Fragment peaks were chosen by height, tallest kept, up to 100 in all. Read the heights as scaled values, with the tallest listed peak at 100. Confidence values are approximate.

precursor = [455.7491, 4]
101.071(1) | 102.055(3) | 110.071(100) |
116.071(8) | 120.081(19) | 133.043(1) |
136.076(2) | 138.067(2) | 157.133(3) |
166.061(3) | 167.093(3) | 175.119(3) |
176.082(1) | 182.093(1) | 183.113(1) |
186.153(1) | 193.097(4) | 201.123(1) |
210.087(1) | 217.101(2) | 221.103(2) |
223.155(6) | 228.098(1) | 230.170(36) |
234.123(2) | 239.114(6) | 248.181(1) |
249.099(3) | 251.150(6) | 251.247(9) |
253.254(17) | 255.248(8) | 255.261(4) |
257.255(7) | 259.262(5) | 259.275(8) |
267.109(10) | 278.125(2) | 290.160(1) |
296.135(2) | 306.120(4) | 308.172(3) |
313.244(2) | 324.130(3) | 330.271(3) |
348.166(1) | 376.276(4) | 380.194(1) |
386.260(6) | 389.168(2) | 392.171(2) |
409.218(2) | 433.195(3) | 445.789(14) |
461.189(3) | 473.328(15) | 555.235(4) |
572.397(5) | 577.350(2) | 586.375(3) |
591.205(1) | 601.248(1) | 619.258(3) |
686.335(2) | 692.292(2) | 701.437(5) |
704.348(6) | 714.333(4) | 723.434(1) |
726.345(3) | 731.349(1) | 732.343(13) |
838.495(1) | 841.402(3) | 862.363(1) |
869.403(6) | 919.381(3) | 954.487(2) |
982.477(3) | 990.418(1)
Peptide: HEGHTGLHIHEVK[TMT6plex]P - 99%
Precursor error: -1.0 ppm | Intensity explained: 61% | Bond coverage: 11 of 13 | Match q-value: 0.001 | Order not shown by the fragments: H1-E2, T5-G6
Identified fragments:
* 116.071 = y1+
* 473.328 = y2+
* 572.397 = y3+
* 701.437 = y4+
* 838.495 = y5+
* 267.109 = b2+
* 324.130 = b3+
* 461.189 = b4+
* 619.258 = b6+
* 732.343 = b7+
* 869.403 = b8+
* 982.477 = b9+
* 249.099 = b2-H2O+
* 306.120 = b3-H2O+
* 601.248 = b6-H2O+
* 714.333 = b7-H2O+
* 239.114 = a2+
* 296.135 = a3+
* 433.195 = a4+
* 704.348 = a7+
* 841.402 = a8+
* 954.487 = a9+
* 223.155 = int. LH-CO
* 251.150 = int. LH
* 308.172 = int. GLH
* 380.194 = int. IHE
* 409.218 = int. HTGL
* 586.375 = int. EVK[TMT6plex]
* 723.434 = int. HEVK[TMT6plex]
* 102.055 = imm. E
* 110.071 = imm. H
* 230.170 = cleaved tag

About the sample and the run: Material from Mytilus galloprovincialis was analysed. Experimental condition: run type: fraction series; material: hemocytes; tmt mix: 5 control and 5 Vibrio splendidus infected pools; fraction: high pH fraction 3. Digestion enzyme: trypsin. The spectra were recorded on LTQ Orbitrap Elite.